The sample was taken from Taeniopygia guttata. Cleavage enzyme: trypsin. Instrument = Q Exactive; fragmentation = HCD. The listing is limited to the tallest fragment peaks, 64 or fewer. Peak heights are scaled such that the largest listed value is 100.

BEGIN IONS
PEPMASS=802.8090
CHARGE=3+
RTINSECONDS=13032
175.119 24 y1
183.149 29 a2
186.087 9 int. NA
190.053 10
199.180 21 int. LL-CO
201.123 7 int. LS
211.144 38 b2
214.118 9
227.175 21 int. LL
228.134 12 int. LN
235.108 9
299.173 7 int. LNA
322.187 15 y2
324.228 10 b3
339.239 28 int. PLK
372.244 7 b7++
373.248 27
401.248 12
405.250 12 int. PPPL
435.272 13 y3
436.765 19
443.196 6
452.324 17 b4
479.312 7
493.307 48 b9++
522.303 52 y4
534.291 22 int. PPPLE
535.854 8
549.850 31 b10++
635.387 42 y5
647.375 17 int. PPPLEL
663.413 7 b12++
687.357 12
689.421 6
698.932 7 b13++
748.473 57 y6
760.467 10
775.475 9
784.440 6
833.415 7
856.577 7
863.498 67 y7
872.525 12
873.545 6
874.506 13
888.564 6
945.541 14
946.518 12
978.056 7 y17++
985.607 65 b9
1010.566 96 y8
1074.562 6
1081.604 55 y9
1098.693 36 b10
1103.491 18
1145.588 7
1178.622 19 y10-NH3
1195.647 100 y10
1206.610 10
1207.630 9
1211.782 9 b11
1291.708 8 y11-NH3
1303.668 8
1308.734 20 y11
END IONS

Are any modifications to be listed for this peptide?
Modifications to report: none.

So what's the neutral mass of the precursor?
By the relation M = (m/z − 1.00728) × 3, M is 2405.405 Da.

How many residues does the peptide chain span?
The peptide is 21 residues long.

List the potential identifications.
IPLKPPPLELLNAFDLLSLFR
Estimated probability: 0.99
Competing matches: n/a

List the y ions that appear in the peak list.
y1, y2, y3, y4, y5, y6, y7, y8, y9, y10, y11 and y17.

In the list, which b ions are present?
b2, b3, b4, b7, b9, b10, b11, b12 and b13.

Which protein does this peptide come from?
Nucleoporin NUP42 (NUP42, H0YX13), residues 408 to 428.